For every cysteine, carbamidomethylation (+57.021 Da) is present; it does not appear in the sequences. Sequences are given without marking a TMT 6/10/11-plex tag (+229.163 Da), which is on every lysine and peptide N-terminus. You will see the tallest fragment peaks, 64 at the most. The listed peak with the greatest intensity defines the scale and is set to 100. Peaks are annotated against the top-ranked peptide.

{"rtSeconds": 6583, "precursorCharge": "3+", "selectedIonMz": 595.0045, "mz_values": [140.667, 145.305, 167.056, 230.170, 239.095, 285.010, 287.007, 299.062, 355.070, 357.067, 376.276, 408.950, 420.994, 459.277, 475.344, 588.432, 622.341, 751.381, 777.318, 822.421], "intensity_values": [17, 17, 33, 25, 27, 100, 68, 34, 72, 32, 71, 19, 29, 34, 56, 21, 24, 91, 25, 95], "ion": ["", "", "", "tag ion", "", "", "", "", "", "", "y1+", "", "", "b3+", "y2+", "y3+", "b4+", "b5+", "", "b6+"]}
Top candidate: SAAYEALMEIVK, very high
PTMs: only the fixed ones
Chemical formula: C75[13C]8H137N15[15N]2O23S
Calculated monoisotopic mass: 1782.0003 Da
Error: -4.8 ppm
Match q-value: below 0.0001
Protein match: Importin subunit beta-1 (kpnb1, A0A0R4IMZ8)
Organism: Danio rerio
Precursor neutral mass: 1781.992 Da

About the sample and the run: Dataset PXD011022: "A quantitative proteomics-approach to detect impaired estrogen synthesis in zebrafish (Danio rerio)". Sample source (organism): Danio rerio. Tissue homogenized in urea/thiourea/CHAPS/TEAB; TCEP reduction, iodoacetamide alkylation, overnight trypsin digestion; TMT-6plex labelling and pooling; nanoLC gradient 5–95% acetonitrile, data-dependent acquisition on Q Exactive. Experimental condition: material: testis; time: 21 days exposure. Proteolysis: trypsin. The instrument was Q Exactive.